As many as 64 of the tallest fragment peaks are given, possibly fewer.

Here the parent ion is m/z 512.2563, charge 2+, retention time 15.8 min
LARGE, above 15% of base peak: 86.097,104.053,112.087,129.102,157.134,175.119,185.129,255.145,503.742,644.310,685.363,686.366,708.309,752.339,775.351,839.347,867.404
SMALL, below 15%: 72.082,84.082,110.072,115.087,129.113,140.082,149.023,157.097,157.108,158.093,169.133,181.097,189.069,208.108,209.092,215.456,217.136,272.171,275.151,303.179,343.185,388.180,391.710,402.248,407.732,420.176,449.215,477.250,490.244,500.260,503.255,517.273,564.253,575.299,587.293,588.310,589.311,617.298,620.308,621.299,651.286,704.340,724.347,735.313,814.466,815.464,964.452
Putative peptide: RYETAMPR (99%)
Modified residues: none
Formula: C43H70N14O13S
Monoisotopic mass: 1022.4967 Da
Precursor mass error: +1.3 ppm
Intensity explained: 32%
Cleavages seen: 6 of 7
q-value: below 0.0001
Source protein: 1D-myo-inositol 2-acetamido-2-deoxy-alpha-D-glucopyranoside deacetylase 2 (mshB2, Q0RCR9)
Protein positions: 174-181
Species: Frankia alni
Measured neutral mass: 1022.498 Da
Order not fixed by the main ion series: T4-A5
Matched peaks: 175.119 is y1, 272.171 is y2, 575.299 is y5, 704.340 is y6, 867.404 is y7, 449.215 is b3, 621.299 is b5, 752.339 is b6, 157.108 is y1-18, 158.093 is y1-17, 255.145 is y2-17, 735.313 is b6-17, 129.113 is a1, 724.347 is a6, 503.255 is precursor-18^2, 503.742 is precursor-17^2, 104.053 is imm. M, 112.087 is imm. R-17
Another precursor seems to contribute: ALMGSNM[+15.9949]QR (2+, m/z 512.24): 185.129 is b2, 303.179 is y2, 564.253 is y4, 651.286 is y5, 708.309 is y6, 839.347 is y7

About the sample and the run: Sample source (organism): Frankia alni ACN14a. Conditions of this sample: strain: ACN14a. Proteins were subjected to digestion with trypsin. Spectra were acquired on Q Exactive.